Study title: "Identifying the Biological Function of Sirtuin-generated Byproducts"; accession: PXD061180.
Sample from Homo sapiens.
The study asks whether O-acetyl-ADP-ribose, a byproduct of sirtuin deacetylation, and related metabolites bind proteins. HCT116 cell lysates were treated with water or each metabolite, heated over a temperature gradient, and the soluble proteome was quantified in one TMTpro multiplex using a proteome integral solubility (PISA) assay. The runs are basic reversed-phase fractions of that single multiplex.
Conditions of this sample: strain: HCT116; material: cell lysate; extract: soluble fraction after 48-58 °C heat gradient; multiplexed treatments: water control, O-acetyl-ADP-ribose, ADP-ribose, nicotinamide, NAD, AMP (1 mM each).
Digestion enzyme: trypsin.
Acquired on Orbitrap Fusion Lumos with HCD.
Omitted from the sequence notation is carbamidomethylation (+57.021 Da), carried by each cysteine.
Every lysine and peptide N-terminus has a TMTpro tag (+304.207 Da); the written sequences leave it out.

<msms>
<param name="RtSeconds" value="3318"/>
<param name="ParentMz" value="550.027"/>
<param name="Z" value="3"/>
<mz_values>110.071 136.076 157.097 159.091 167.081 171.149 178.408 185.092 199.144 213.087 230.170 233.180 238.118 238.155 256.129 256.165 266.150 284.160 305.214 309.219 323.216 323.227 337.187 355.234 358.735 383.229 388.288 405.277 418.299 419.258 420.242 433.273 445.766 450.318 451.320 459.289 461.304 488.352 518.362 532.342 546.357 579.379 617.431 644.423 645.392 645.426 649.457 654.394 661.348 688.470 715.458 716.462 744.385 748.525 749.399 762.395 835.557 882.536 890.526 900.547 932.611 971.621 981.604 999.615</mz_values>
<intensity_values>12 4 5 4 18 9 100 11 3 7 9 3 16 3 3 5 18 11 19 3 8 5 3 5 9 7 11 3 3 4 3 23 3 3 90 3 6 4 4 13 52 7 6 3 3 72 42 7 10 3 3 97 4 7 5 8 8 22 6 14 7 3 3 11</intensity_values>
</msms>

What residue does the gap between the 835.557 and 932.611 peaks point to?
The peaks are 97.054 apart, matching proline (P) with residue mass 97.053.

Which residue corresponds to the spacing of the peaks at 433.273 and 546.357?
Delta = 113.084; match: leucine or isoleucine (L/I) (residue mass 113.084).

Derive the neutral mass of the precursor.
It is 1647.059 Da, since (m/z − 1.00728) × 3 gives that value.

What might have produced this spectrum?
QLVAPSVVVK (0.99)

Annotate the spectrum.
451.320  y1
649.457  y3
748.525  y4
835.557  y5
932.611  y6
433.273  b1
546.357  b2
645.426  b3
716.462  b4
900.547  b6
999.615  b7
882.536  b6-H2O
981.604  b7-H2O
405.277  a1
518.362  a2
617.431  a3
688.470  a4
971.621  a7
157.097  PS-CO internal
167.081  PS-H2O internal
171.149  VV-CO internal
185.092  PS internal
199.144  VV internal
238.118  APS-H2O internal
256.129  APS internal
266.150  PSV-H2O internal
284.160  PSV internal
383.229  PSVV internal
305.214  whole tag

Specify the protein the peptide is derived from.
Lipopolysaccharide-responsive and beige-like anchor protein (LRBA, P50851), residues 2085 to 2094.

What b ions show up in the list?
b1, b2, b3, b4, b6 and b7.